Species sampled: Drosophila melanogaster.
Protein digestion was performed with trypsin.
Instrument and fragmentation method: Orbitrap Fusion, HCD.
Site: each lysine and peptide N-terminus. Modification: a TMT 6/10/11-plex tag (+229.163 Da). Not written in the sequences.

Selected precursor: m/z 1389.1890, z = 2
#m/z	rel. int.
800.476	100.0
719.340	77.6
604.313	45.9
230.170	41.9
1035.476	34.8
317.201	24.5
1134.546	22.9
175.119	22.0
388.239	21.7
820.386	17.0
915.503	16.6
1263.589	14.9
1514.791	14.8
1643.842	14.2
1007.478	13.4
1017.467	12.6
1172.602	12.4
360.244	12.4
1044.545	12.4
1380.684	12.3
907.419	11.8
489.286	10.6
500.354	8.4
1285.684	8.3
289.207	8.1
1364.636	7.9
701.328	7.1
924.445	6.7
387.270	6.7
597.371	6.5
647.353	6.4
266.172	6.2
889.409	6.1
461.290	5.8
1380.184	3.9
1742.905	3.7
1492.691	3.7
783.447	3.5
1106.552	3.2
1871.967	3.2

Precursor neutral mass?
2776.363 Da, where the mass equals 2 times (m/z − 1.00728).

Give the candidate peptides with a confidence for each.
SATDDTSQVETQLQEDWNLLVR, 99%

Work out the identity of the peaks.
175.119: y1+, 230.170: intact tag, 289.207: a1+, 317.201: b1+, 360.244: a2+, 387.270: y3+, 388.239: b2+, 461.290: a3+, 489.286: b3+, 500.354: y4+, 597.371: y5-NH3+, 604.313: b4+, 701.328: b5-H2O+, 719.340: b5+, 783.447: y6-NH3+, 800.476: y6+, 820.386: b6+, 889.409: b7-H2O+, 907.419: b7+, 915.503: y7+, 1007.478: a8+, 1017.467: b8-H2O+, 1035.476: b8+, 1044.545: y8+, 1106.552: a9+, 1134.546: b9+, 1172.602: y9+, 1263.589: b10+, 1285.684: y10+, 1364.636: b11+, 1380.184: p-H2O++, 1380.684: p-NH3++, 1492.691: b12+, 1514.791: y12+, 1643.842: y13+, 1742.905: y14+

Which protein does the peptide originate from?
Ryanodine receptor (RyR, Q24498), residues 3491 to 3512.

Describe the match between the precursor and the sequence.
Expected m/z 1389.1932; deviation -3.0 ppm.